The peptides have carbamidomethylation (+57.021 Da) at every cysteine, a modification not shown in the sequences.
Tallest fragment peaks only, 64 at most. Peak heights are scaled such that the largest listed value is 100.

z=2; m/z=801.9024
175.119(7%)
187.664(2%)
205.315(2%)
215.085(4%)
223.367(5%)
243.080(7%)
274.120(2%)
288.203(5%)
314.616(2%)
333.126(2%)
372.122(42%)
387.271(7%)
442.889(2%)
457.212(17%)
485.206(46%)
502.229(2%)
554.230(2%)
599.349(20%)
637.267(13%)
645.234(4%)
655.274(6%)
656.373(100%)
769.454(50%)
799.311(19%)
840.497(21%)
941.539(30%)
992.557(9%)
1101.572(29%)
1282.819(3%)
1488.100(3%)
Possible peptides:
#1 CVEICTALGPDVLR (99%)
Mods: only the fixed ones
Mass error: -0.2 ppm
Protein: 4Fe-4S ferredoxin iron-sulfur binding domain protein (NVIE_020610, A0A060HLF0)
Protein's organism: Nitrososphaera viennensis
Measured neutral mass: 1601.790 Da
Specificity: one end was not made by the enzyme
Fragment matches: y(1) at 175.119, y(2) at 288.203, y(3) at 387.271, y(5) at 599.349, y(6) at 656.373, y(7) at 769.454, y(8) at 840.497, y(9) at 941.539, y(10) at 1101.572, b(4) at 502.229, internal IC at 274.120

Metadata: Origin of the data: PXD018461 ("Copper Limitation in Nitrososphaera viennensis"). This sample is of Nitrososphaera viennensis EN76 origin. Recorded for this sample: strain: EN76; material: cells; treatment: copper limitation (TETA chelator); time: 13 days; extract: TRIzol protein extract. Digestion was done with trypsin. Mass spectrometer: Q Exactive Plus. These are deconvoluted peaks, so an ion of higher charge, the precursor included, can appear at its 1+ m/z.